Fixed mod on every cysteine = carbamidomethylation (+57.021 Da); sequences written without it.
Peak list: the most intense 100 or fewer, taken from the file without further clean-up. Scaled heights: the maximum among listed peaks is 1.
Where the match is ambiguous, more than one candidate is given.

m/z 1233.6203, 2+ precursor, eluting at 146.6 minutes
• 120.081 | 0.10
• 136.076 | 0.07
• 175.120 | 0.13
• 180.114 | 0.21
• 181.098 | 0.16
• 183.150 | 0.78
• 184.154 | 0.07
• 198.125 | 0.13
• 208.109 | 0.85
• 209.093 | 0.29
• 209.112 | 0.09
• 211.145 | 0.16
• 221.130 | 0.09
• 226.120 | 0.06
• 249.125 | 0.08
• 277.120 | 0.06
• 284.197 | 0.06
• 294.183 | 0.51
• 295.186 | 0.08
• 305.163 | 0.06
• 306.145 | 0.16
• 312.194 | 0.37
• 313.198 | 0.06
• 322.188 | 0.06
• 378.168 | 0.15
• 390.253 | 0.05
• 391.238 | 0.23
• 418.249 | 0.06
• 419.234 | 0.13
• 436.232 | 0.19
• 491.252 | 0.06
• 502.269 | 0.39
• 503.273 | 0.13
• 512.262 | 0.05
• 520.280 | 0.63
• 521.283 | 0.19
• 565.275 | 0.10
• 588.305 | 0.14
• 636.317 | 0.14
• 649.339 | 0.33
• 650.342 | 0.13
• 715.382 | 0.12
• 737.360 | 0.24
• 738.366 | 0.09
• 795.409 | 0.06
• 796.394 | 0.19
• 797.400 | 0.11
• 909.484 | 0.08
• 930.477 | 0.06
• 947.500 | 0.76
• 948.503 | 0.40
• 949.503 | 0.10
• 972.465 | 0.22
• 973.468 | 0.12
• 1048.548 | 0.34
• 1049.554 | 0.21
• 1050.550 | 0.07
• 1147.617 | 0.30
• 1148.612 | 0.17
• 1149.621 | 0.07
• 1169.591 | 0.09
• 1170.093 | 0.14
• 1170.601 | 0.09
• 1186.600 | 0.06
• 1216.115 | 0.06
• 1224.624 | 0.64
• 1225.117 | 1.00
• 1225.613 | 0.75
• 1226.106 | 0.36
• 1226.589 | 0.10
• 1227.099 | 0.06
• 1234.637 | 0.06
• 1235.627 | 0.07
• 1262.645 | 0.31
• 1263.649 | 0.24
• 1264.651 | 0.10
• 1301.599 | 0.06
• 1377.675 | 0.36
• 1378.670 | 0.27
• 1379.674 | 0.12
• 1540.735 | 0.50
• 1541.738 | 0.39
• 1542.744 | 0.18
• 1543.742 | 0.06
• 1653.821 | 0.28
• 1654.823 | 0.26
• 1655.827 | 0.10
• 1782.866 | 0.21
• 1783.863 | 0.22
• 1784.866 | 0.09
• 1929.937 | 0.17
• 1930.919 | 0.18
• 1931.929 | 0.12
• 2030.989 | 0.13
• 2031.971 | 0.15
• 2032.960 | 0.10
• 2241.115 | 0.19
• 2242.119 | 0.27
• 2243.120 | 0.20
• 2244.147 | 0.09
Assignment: QPPITFELYDDVTPITAENFR
How sure: high, 99%
Mods: none
Molecular formula: C113H168N26O36
Monoisotopic mass: 2465.2115 Da
Matched intensity: 83%
Cleavages seen: 17 of 20
From protein: Peptidyl-prolyl cis-trans isomerase (CPR3, Q5ALM6)
Position in protein: 40-60
Organism: Candida albicans
Neutral mass: 2465.226 Da
Explained peaks: 175.12 [y1], 322.19 [y2], 436.23 [y3], 565.28 [y4], 636.32 [y5], 737.36 [y6], 947.50 [y8], 1048.55 [y9], 1147.62 [y10], 1262.65 [y11], 1377.68 [y12], 1540.74 [y13], 1653.82 [y14], 1782.87 [y15], 1929.94 [y16], 2241.12 [y19], 1169.59 [y20²⁺], 226.12 [b2], 930.48 [y8-NH3], 208.11 [b2-H2O], 209.09 [b2-NH3], 305.16 [b3-H2O], 306.15 [b3-NH3], 418.25 [b4-H2O], 419.23 [b4-NH3], 520.28 [b5-NH3], 795.41 [b7-H2O], 796.39 [b7-NH3], 909.48 [b8-NH3], 198.13 [a2], 1224.62 [p-H2O²⁺], 183.15 [internal PI-CO], 211.15 [internal PI], 221.13 [internal TF-CO], 249.13 [internal TF], 277.12 [internal FE], 294.18 [internal PIT-H2O], 312.19 [internal PIT], 378.17 [internal TFE], 491.25 [internal ITFE], 588.31 [internal PITFE], 120.08 [immonium F], 136.08 [immonium Y], 184.15 [internal PI-CO iso1], 209.11 [b2-H2O iso1], 295.19 [internal PIT-H2O iso1], 313.20 [internal PIT iso1], 521.28 [b5-NH3 iso1], 738.37 [y6 iso1], 797.40 [b7-NH3 iso1], 948.50 [y8 iso1], 949.50 [y8 iso2], 1049.55 [y9 iso1], 1050.55 [y9 iso2], 1148.61 [y10 iso1], 1149.62 [y10 iso2], 1170.09 [y20²⁺ iso1], 1170.60 [y20²⁺ iso2], 1225.12 [p-H2O²⁺ iso1], 1225.61 [p-H2O²⁺ iso2], 1226.11 [p-H2O²⁺ iso3], 1263.65 [y11 iso1], 1264.65 [y11 iso2], 1378.67 [y12 iso1], 1379.67 [y12 iso2], 1541.74 [y13 iso1], 1542.74 [y13 iso2], 1543.74 [y13 iso3], 1654.82 [y14 iso1], 1655.83 [y14 iso2], 1783.86 [y15 iso1], 1784.87 [y15 iso2], 2242.12 [y19 iso1], 2243.12 [y19 iso2]

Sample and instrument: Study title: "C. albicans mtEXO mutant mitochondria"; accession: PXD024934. Taxon: Candida albicans. Recorded for this sample: material: isolated mitochondria; extract: FASP trypsin digest. The enzyme used for digestion was trypsin. Precursors were fragmented using HCD; instrument: LTQ Orbitrap Elite.